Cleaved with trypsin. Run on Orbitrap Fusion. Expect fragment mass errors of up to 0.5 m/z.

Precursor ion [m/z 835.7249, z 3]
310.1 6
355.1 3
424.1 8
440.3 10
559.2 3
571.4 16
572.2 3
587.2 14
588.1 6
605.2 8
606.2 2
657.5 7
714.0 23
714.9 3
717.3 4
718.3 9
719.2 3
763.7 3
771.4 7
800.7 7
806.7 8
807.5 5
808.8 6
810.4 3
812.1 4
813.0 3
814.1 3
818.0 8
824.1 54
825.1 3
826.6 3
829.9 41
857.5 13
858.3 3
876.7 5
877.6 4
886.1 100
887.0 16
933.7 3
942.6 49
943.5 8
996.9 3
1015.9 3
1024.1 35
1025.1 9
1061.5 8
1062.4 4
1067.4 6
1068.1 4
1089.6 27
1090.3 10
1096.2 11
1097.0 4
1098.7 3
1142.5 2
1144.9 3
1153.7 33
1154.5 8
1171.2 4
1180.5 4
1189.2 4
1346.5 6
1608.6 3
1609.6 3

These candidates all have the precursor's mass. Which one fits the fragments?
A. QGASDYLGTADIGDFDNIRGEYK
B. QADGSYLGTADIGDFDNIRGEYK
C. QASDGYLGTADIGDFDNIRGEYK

It's B: QADGSYLGTADIGDFDNIRGEYK.

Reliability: very high, 99%
Explained peaks: y_2 = 310.1; y_7^2 = 440.3; y_9^2 = 571.4; y_11^2 = 657.5; y_12^2 = 714.0; y_13^2 = 771.4; y_15^2 = 857.5; y_16^2 = 886.1; y_17^2 = 942.6; y_18^2 = 1024.1; y_20^2 = 1096.2; y_21^2 = 1153.7; y_22^2 = 1189.2; b_21^2 = 1098.7; b_4-NH3 = 355.1; b_6-NH3 = 605.2; b_7-H2O = 717.3; b_7-NH3 = 718.3; b_11-H2O = 1061.5; b_21-H2O^2 = 1089.6; b_21-NH3^2 = 1090.3; p-H2O^3 = 829.9; b_6-NH3 isotope = 606.2; b_7-NH3 isotope = 719.2; b_11-H2O isotope = 1062.4